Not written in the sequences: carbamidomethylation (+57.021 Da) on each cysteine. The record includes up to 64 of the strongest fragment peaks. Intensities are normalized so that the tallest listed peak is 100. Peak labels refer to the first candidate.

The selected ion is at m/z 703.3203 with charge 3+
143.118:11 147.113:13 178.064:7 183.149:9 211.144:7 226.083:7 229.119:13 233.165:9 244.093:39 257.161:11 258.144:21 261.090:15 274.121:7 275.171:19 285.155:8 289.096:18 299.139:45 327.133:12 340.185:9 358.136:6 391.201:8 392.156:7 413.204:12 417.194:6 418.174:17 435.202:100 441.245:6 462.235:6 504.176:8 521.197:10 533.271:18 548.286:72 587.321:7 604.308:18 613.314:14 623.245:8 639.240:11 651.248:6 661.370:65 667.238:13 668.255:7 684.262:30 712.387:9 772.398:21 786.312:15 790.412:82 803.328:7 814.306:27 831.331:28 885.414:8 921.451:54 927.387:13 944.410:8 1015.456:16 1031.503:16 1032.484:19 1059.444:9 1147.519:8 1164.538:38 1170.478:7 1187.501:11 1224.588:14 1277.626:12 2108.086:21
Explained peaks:
| m/z | ion |
|---|---|
| 147.113 | y1 |
| 226.083 | int. NE-18 |
| 229.119 | int. ID |
| 244.093 | int. NE |
| 257.161 | y2-18 |
| 258.144 | y2-17 |
| 261.090 | int. ME |
| 274.121 | int. LC |
| 275.171 | y2 |
| 289.096 | int. CQ |
| 299.139 | a2 |
| 327.133 | b2 |
| 358.136 | int. GGNE |
| 392.156 | int. YGGN |
| 417.194 | y3-18 |
| 418.174 | y3-17 |
| 435.202 | y3 |
| 504.176 | int. DQME |
| 548.286 | y4 |
| 661.370 | y5 |
| 667.238 | b6-17 |
| 684.262 | b6 |
| 772.398 | y6-18 |
| 790.412 | y6 |
| 814.306 | b7-17 |
| 831.331 | b7 |
| 921.451 | y7 |
| 927.387 | b8-17 |
| 944.410 | b8 |
| 1031.503 | y8-18 |
| 1032.484 | y8-17 |
| 1059.444 | b9 |
| 1147.519 | y9-17 |
| 1164.538 | y9 |
| 1170.478 | b10-17 |
| 1187.501 | b10 |
| 1277.626 | y10 |
Candidates:
1. YYGGNEFIDQMELLCQK (confidence 99%)
Modifications: only the fixed ones
Molecular formula: C93H138N22O30S2
Calculated mass: 2106.9391 Da
Error: +0.0 ppm
Explained intensity: 76%
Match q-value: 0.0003
Protein match: Serine hydroxymethyltransferase (mel-32, P50432)
Stretches of unproven order: G3-E6

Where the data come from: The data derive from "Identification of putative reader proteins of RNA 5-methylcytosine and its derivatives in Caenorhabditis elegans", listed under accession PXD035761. Sample origin: Caenorhabditis elegans. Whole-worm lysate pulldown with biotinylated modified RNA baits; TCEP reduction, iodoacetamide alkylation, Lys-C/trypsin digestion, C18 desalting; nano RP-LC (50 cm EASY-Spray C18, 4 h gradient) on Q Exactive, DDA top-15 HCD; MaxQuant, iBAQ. The sample: material: whole worm lysate, RNA bait pulldown; time: gravid adult; medium: NGM plates with E. coli HB101. Proteins were cut into peptides with trypsin. The data come from Q Exactive. Fragments with a clear isotope pattern were recalculated as singly charged ions.